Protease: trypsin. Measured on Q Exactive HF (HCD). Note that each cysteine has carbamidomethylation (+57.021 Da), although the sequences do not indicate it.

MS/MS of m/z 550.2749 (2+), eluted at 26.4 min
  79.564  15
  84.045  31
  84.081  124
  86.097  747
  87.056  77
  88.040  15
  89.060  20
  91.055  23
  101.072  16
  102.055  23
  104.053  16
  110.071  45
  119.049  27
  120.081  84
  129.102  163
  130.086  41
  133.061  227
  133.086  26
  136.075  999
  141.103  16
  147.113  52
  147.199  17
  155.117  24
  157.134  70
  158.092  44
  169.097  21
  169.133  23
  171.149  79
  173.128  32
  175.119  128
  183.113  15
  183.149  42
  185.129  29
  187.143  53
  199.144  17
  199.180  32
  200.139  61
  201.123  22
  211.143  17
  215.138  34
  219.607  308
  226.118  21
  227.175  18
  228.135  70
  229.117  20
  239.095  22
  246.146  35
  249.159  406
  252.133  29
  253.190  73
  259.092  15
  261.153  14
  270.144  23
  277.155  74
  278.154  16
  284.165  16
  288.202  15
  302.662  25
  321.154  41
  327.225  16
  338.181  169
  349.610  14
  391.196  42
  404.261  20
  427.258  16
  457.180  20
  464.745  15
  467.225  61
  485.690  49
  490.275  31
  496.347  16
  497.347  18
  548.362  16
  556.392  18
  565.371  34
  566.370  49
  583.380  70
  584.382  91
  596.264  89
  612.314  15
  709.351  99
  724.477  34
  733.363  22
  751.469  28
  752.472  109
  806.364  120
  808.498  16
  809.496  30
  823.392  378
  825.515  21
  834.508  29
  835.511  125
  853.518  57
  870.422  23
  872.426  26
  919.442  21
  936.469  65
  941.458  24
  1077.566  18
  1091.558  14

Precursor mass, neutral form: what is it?
Using (m/z − 1.00728) × 2, the mass is 1098.535 Da.

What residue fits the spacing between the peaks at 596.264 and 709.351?
gap=113.087; residue=leucine or isoleucine (L/I); residue mass=113.084

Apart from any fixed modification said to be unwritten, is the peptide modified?
No reportable modification.

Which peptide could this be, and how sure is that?
YLNLEEYR - secure

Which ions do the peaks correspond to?
y1 at 175.119 | y2 at 338.181 | y3 at 467.225 | y4 at 596.264 | y5 at 709.351 | y6 at 823.392 | y7 at 936.469 | b2 at 277.155 | b3 at 391.196 | y1-NH3 at 158.092 | y2-NH3 at 321.154 | y6-NH3 at 806.364 | y7-NH3 at 919.442 | a2 at 249.159 | LN-CO internal at 200.139 | LN internal at 228.135 | EE internal at 259.092 | Imm-E-H2O at 84.045 | Imm-L/I at 86.097 | Imm-N at 87.056 | Imm-E at 102.055 | Imm-Y at 136.075

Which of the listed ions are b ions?
b2 and b3.